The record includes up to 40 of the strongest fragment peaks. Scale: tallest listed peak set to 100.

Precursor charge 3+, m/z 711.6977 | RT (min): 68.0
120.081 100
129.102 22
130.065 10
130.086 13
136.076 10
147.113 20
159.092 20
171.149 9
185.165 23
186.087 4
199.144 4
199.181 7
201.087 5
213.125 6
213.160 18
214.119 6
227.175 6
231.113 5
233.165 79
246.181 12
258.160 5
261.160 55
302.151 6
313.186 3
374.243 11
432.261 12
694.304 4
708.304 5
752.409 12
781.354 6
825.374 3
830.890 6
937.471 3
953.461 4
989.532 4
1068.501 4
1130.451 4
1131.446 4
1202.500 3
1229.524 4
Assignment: FLLVVNAGNHDKDYDWVK
Assignment confidence: almost certain
Chemical formula: C99H145N25O28
Monoisotopic mass: 2132.0691 Da
Precursor mass error: +1.0 ppm
Cleavages seen: 9 of 17
Neutral mass: 2132.071 Da
Annotated peaks:
  120.081 imm. F
  129.102 y1-H2O+
  130.086 y1-NH3+
  136.076 imm. Y
  147.113 y1+
  159.092 imm. W
  171.149 int(VV-CO)
  185.165 int(LV-CO)
  186.087 int(NA)
  199.144 int(VV)
  199.181 int(LL-CO)
  213.160 int(LV)
  214.119 int(VN)
  227.175 int(LL)
  233.165 a2+
  246.181 y2+
  261.160 b2+
  313.186 int(VVN)
  374.243 b3+
  432.261 y3+
  781.354 y13++
  825.374 y6+
  830.890 y14++
  1068.501 y8+

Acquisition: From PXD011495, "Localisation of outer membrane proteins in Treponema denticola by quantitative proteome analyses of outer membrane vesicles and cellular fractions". Species sampled: Treponema denticola ATCC 35405. Recorded for this sample: strain: ATCC 35405. The digestion used trypsin. Instrument: Q Exactive.